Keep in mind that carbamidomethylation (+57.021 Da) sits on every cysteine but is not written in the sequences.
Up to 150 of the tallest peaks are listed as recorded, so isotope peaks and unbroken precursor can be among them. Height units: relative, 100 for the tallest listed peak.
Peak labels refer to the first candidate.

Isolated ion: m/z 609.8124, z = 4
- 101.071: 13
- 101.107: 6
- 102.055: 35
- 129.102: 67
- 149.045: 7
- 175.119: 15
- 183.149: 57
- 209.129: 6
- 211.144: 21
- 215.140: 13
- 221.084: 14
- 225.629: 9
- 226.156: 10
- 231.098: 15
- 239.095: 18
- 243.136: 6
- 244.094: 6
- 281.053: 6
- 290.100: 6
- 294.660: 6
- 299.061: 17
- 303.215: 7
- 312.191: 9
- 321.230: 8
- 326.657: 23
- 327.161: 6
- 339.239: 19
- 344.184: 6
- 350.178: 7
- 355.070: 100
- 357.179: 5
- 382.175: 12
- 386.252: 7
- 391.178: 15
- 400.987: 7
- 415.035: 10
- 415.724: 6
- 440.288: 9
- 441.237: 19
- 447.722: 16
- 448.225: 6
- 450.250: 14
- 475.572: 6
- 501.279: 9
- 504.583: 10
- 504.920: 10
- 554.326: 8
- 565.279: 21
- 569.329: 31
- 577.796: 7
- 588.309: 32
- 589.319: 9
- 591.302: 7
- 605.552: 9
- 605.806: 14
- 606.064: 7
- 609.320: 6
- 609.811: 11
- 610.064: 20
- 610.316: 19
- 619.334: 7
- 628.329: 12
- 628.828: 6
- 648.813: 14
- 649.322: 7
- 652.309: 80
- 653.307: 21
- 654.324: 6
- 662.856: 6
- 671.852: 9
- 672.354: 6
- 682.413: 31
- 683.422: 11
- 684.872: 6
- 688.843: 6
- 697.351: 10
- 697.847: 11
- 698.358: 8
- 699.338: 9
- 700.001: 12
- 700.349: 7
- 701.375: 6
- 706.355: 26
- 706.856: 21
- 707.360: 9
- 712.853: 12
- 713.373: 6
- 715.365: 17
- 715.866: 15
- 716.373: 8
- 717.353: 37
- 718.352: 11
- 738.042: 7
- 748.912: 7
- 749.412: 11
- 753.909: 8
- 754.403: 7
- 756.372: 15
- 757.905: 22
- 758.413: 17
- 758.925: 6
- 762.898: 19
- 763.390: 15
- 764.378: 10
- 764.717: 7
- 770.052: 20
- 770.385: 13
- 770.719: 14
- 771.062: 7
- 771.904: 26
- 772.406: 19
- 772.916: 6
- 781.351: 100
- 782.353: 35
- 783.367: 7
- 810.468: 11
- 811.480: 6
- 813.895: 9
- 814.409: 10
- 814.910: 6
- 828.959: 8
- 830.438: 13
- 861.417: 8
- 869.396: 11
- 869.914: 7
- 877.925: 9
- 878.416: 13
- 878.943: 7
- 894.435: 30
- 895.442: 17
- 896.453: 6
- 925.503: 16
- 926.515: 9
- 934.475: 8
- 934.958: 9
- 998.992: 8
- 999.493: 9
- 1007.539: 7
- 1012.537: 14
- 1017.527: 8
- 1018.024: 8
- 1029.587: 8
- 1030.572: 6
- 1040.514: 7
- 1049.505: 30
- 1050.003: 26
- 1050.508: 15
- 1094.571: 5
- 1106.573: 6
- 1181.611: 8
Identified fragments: imm Q = 101.07, a(1) = 101.11, imm E = 102.06, y(1) = 175.12, int PI-CO = 183.15, b(2)-NH3 = 209.13, int PI = 211.14, int IT = 215.14, y(3)^2 = 225.63, b(2) = 226.16, int TE = 231.10, int EI = 243.14, int QD = 244.09, int DSS = 290.10, y(5)-CH4SO^2 = 294.66, y(2) = 303.22, int PIT = 312.19, b(3)-H2O = 321.23, y(5)^2 = 326.66, y(5)^2+i = 327.16, b(3) = 339.24, int ITE = 344.18, int IQD = 357.18, y(6)-H2O^2 = 382.18, y(3)-CH4SO = 386.25, y(6)^2 = 391.18, y(7)-CH4SO^2 = 415.72, b(4) = 440.29, int PITE = 441.24, y(7)^2 = 447.72, y(7)^2+i = 448.23, y(3) = 450.25, y(12)^3 = 475.57, y(4)-CH4SO = 501.28, y(13)^3 = 504.58, y(13)^3+i = 504.92, y(4) = 565.28, b(5) = 569.33, y(5)-CH4SO = 588.31, y(10)^2 = 591.30, parent-NH3^4 = 605.55, parent-NH3^4+i = 605.81, parent^4 = 609.81, parent^4+i = 610.06, parent^4+2i = 610.32, b(11)-H2O^2 = 619.33, b(11)^2 = 628.33, b(11)^2+i = 628.83, y(11)^2 = 648.81, y(5) = 652.31, y(5)+i = 653.31, b(12)^2 = 671.85, b(12)^2+i = 672.35, b(6) = 682.41, b(6)+i = 683.42, y(18)^3 = 700.00, b(13)-H2O^2 = 706.36, b(13)-H2O^2+i = 706.86, b(13)-H2O^2+2i = 707.36, y(12)^2 = 712.85, b(13)^2 = 715.37, b(13)^2+i = 715.87, b(13)^2+2i = 716.37, y(6)-CH4SO = 717.35, y(6)-CH4SO+i = 718.35, y(13)^2 = 756.37, b(14)-H2O^2 = 762.90, b(14)-NH3^2 = 763.39, y(20)^3 = 770.05, y(20)^3+i = 770.39, y(20)^3+2i = 770.72, b(14)^2 = 771.90, b(14)^2+i = 772.41, y(6) = 781.35, y(6)+i = 782.35, b(7) = 810.47, y(14)^2 = 813.90, y(7)-CH4SO = 830.44, y(15)-NH3^2 = 869.40, y(15)^2 = 877.93, y(7) = 894.44, y(7)+i = 895.44, y(7)+2i = 896.45, b(8) = 925.50, b(8)+i = 926.52, y(16)^2 = 934.48, y(17)^2 = 998.99, y(17)^2+i = 999.49, y(8) = 1007.54, b(9) = 1012.54, y(18)-H2O^2 = 1040.51, y(18)^2 = 1049.51, y(18)^2+i = 1050.00, y(18)^2+2i = 1050.51, y(9) = 1094.57
Call: KPITEIQDSKDSSLLESDM[Oxidation]KR
Confidence: firm
Calculated monoisotopic mass: 2435.2214 Da | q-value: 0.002 | Precursor neutral mass: 2435.220 Da

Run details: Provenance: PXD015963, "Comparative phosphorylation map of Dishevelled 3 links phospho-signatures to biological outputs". Sample: Homo sapiens. The sample: strain: HEK293T; material: cells, anti-FLAG immunoprecipitate (DVL3 gel band); genotype: FLAG-DVL3 overexpression; treatment: PLK1 co-expression; extract: TiO2 phosphopeptide enrichment. Cleavage enzyme: trypsin. Spectra were acquired by HCD fragmentation; the instrument was LTQ Orbitrap Elite.